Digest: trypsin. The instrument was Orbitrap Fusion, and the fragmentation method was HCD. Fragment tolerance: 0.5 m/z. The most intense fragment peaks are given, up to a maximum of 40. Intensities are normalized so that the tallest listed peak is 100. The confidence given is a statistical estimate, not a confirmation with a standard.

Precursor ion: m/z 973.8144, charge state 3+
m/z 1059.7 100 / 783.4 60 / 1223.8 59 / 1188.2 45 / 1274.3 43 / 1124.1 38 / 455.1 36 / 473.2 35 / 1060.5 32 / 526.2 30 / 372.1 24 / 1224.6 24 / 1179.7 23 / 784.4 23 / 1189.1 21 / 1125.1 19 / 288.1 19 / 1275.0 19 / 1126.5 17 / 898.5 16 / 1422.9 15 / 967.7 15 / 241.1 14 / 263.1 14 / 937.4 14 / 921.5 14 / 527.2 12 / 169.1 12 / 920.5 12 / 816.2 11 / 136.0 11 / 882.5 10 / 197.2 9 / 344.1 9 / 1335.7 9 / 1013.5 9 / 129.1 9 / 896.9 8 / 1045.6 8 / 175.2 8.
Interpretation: (carb)-TDLTAQEPAWQTRDHLDDPVIGELR (60%)
Neutral mass: 2918.421 Da
Interpreted peaks:
175.2  y1
288.1  y2
344.1  y6(2+)
783.4  y7
784.4  y7 iso1
816.2  y21(3+) or b21(3+)
882.5  y15(2+)
898.5  y8
967.7  precursor-H2O(3+)
1013.5  y9
1059.7  y18(2+)
1124.1  y19(2+)
1126.5  y10
1188.2  y20(2+)
1223.8  y21(2+) or b21(2+)
1274.3  y22(2+)